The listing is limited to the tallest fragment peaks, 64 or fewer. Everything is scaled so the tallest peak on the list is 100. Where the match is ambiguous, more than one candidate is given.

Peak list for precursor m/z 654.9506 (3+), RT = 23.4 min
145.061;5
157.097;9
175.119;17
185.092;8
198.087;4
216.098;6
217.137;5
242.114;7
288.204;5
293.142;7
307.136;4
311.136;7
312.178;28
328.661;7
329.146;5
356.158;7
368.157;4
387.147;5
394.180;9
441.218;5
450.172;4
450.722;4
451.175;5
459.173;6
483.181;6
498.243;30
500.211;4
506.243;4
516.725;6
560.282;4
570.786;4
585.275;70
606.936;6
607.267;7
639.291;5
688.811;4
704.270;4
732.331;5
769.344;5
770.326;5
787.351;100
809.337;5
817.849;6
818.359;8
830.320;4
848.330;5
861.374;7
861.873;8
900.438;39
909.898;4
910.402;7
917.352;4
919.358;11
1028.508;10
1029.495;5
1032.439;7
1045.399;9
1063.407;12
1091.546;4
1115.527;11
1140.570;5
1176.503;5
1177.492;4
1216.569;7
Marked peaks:
175.119: y1 +R
312.178: y2 +H
441.218: y3 +E
498.243: y4 +G
585.275: y5 +S
293.142: y5++
328.661: y6++ +A
787.351: y7 +M
394.180: y7++
900.438: y8 +L
450.722: y8++
1028.508: y9 +Q
1115.527: y10 +S
1216.569: y11 +T
688.811: y12++ +C(+57.02)
732.331: y13++ +S
817.849: y15++ +GN
861.374: y16++ +S
909.898: y17++ +P
606.936: y17+++
145.061: b2 +SG
242.114: b3 +P
329.146: b4 +S
500.211: b6 +GN
848.330: b9 +SC(+57.02)T
1063.407: b11 +SQ
1176.503: b12 +L
639.291: y6-NH3
769.344: y7-H2O
770.326: y7-NH3
506.243: y9-NH3++
809.337: y15-NH3++
311.136: b4-H2O
368.157: b5-H2O
483.181: b6-NH3
830.320: b9-H2O
917.352: b10-H2O
1045.399: b11-H2O
157.097: int PS-CO
185.092: int PS
198.087: int SQ-H2O
216.098: int SQ
356.158: int PSGN
607.267: y17+++ isotope
861.873: y16++ isotope
910.402: y17++ isotope
Match: SGPSGNSC(+57.02)TSQLMASGEHR [99%]
Precursor mass error: -1.0 ppm | Intensity explained: 85% | Cleavages seen: 16 of 18 | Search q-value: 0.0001 | Source protein: Phosphatidylinositol 4-phosphate 5-kinase type-1 alpha (Pip5k1a, P70182) | Protein positions: 458-476 | Protein's organism: Mus musculus

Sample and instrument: The sample was prepared from Mus musculus. Digestion: trypsin. Instrument used: Q Exactive. Fragmentation used: HCD.